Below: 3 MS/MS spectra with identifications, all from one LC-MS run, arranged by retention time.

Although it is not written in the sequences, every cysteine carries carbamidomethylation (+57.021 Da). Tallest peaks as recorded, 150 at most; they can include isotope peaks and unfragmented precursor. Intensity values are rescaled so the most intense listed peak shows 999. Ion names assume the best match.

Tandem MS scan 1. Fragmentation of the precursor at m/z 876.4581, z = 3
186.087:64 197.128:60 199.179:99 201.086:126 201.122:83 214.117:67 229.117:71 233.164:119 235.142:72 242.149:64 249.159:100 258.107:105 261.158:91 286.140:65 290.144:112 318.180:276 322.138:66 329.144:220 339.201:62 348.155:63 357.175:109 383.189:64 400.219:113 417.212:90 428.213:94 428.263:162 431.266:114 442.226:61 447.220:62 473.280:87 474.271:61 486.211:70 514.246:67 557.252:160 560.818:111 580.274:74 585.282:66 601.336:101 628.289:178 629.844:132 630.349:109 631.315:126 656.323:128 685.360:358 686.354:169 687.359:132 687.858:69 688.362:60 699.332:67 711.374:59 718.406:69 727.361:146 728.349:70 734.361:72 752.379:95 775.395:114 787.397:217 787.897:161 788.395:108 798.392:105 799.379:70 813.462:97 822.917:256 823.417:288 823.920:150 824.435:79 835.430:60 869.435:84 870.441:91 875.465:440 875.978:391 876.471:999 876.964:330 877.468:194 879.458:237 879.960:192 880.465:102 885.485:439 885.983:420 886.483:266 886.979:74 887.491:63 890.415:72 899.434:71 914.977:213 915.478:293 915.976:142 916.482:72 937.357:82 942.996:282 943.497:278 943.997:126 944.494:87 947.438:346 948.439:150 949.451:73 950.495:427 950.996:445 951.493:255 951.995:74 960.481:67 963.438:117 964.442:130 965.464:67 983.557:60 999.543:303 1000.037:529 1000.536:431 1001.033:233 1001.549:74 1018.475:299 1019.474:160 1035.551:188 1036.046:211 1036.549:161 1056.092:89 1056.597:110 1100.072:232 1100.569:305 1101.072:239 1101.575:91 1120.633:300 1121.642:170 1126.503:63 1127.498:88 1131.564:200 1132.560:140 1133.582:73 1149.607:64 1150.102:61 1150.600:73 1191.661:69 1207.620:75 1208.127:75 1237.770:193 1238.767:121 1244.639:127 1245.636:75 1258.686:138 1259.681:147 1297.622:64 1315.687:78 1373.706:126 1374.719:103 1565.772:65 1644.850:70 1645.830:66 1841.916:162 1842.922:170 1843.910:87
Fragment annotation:
mz,ion
290.144,y2 +DR
775.395,y7
890.415,y8 +D
947.438,y9 +G
1018.475,y10 +A
1131.564,y11 +L
1244.639,y12 +L
1315.687,y13 +A
1565.772,y15 +SY
1841.916,y17 +YI
514.246,b5
948.439,y9 iso1
949.451,y9 iso2
1019.474,y10 iso1
1132.560,y11 iso1
1245.636,y12 iso1
1842.922,y17 iso1
1843.910,y17 iso2
Best candidate: DGEIVLRYISYALLAGDASVLDDR isolated at M+3
Probability correct: 0.90
Alternatives: nothing close
Modified residues: none

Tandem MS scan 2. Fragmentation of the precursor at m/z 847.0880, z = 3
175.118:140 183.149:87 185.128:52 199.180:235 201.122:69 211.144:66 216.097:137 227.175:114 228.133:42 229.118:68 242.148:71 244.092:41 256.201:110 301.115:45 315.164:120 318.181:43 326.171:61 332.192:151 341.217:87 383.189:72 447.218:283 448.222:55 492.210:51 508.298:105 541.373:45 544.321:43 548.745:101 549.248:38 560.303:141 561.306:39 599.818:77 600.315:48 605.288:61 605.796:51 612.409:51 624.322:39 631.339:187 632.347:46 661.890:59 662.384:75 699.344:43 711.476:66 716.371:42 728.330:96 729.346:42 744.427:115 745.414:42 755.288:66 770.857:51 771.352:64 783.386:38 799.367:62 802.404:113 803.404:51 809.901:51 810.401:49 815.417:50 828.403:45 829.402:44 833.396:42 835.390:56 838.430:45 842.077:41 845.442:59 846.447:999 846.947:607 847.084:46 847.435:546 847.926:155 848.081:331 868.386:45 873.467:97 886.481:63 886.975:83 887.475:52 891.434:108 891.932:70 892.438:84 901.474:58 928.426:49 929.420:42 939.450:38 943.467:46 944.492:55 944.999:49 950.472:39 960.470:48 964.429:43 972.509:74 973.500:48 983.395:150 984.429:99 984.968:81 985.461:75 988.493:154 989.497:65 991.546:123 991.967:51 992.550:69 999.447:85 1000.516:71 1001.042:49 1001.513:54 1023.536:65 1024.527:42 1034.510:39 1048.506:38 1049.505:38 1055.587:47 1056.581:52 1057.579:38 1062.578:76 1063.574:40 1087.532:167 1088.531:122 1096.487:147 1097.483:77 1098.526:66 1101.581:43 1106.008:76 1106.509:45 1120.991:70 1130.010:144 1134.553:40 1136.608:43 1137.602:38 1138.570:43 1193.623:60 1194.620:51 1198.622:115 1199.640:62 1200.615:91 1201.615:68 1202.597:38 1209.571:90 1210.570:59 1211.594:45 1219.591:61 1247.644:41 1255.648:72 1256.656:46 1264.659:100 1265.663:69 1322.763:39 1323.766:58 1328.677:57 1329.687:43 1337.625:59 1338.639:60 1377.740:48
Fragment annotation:
mz,ion
175.118,y1 +R
508.298,y4 +PVH
802.404,y6 +FM[Oxidation]
901.474,y7 +V
972.509,y8 +A
1087.532,y9 +D
1200.615,y10 +I
1328.677,y11 +Q
755.288,b7
868.386,b8 +I
983.395,b9 +D
492.210,b9++
1096.487,b10 +L
548.745,b10++
1209.571,b11 +L
605.288,b11++
1337.625,b12 +Q
783.386,b14++ +ID
1023.536,y9-CH4SO
1134.553,y20-H2O++
809.901,b15-H2O++
318.181,internal AVF
549.248,b10++ iso1
803.404,y6 iso1
810.401,b15-H2O++ iso1
1088.531,y9 iso1
1097.483,b10 iso1
1201.615,y10 iso1
1210.570,b11 iso1
1329.687,y11 iso1
1338.639,b12 iso1
Best candidate: HNEDTSAIDLLQIDAVFM[Oxidation]PVHR isolated at M+2
Probability correct: 0.99
Alternatives: nothing close
Modified residues: oxidation on M18

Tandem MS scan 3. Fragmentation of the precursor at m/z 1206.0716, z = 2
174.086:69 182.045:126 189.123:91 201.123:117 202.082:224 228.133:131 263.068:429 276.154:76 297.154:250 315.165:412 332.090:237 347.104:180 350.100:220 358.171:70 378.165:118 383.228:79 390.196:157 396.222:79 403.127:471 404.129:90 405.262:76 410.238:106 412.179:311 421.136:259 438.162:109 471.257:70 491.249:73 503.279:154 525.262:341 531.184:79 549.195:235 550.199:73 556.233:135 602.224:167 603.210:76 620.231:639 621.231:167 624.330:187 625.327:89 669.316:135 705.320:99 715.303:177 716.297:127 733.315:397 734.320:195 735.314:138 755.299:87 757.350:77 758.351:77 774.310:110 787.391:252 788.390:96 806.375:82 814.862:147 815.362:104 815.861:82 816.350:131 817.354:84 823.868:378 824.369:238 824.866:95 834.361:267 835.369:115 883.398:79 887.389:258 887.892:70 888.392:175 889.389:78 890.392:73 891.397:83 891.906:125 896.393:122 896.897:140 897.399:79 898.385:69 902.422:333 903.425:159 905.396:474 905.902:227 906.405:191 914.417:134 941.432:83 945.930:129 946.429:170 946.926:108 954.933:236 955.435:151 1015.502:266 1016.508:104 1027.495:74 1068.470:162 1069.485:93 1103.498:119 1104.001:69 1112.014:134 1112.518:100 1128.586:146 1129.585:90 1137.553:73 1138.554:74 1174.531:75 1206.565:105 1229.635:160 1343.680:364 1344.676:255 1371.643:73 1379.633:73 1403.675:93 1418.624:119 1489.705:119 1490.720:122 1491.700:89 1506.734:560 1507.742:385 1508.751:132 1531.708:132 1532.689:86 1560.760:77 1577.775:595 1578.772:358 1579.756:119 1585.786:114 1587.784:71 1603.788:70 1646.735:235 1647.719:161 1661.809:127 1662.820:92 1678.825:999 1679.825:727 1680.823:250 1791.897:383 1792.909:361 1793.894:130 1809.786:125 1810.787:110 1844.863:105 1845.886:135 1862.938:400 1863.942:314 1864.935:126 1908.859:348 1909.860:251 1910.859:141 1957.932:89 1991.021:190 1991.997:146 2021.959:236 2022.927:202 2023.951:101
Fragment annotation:
mz,ion
189.123,y2 +LG
276.154,y3 +S
390.196,y4 +N
503.279,y5 +I
902.422,y8 +D[Cation:Na]YV
1015.502,y9 +L
1128.586,y10 +L
1229.635,y11 +T
1343.680,y12 +N
1506.734,y13 +Y
1577.775,y14 +A
1678.825,y15 +T
1791.897,y16 +L
1862.938,y17 +A
1991.021,y18 +Q
263.068,b2 +DM[Oxidation]
350.100,b3 +S
421.136,b4 +A
549.195,b5 +Q
620.231,b6 +A
733.315,b7 +L
834.361,b8 +T
905.396,b9 +A
1068.470,b10 +Y
1646.735,b15
1809.786,b16 +Y
1908.859,b17 +V
2021.959,b18 +I
1489.705,y13-NH3
1560.760,y14-NH3
1661.809,y15-NH3
332.090,b3-H2O
403.127,b4-H2O
531.184,b5-H2O
556.233,b6-CH4SO
602.224,b6-H2O
603.210,b6-NH3
669.316,b7-CH4SO
715.303,b7-H2O
716.297,b7-NH3
816.350,b8-H2O
887.389,b9-H2O
1491.700,b14-H2O
1844.863,b17-CH4SO
1957.932,b18-CH4SO
705.320,a7
174.086,internal NS-CO
201.123,internal SL
202.082,internal NS
228.133,internal IN
297.154,internal INS-H2O
315.165,internal INS
358.171,internal SAQA
404.129,b4-H2O iso1
550.199,b5 iso1
621.231,b6 iso1
734.320,b7 iso1
817.354,b8-H2O iso1
835.369,b8 iso1
888.392,b9-H2O iso1
889.389,b9-H2O iso2
890.392,b9-H2O iso3
903.425,y8 iso1
906.405,b9 iso1
1016.508,y9 iso1
1129.585,y10 iso1
1344.676,y12 iso1
1490.720,y13-NH3 iso1
1507.742,y13 iso1
1508.751,y13 iso2
1578.772,y14 iso1
1662.820,y15-NH3 iso1
1679.825,y15 iso1
1680.823,y15 iso2
1792.909,y16 iso1
1810.787,b16 iso1
1863.942,y17 iso1
1864.935,y17 iso2
1909.860,b17 iso1
1910.859,b17 iso2
Best candidate: DM[Oxidation]SAQALTAYNTLLDYVINSLG, carrying a sodium ion in place of a proton (+21.982 Da) at an undetermined site
Probability correct: 0.90
Alternatives: nothing close

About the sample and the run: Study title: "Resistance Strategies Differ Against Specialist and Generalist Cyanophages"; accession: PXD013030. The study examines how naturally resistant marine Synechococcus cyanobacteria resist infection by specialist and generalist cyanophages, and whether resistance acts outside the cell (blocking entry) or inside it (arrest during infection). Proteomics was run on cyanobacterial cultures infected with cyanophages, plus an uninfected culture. Sample details: organism: Synechococcus; treatment: cyanophage infection. Protein cleavage by trypsin. The instrument in this experiment was Q Exactive; ions were fragmented by HCD.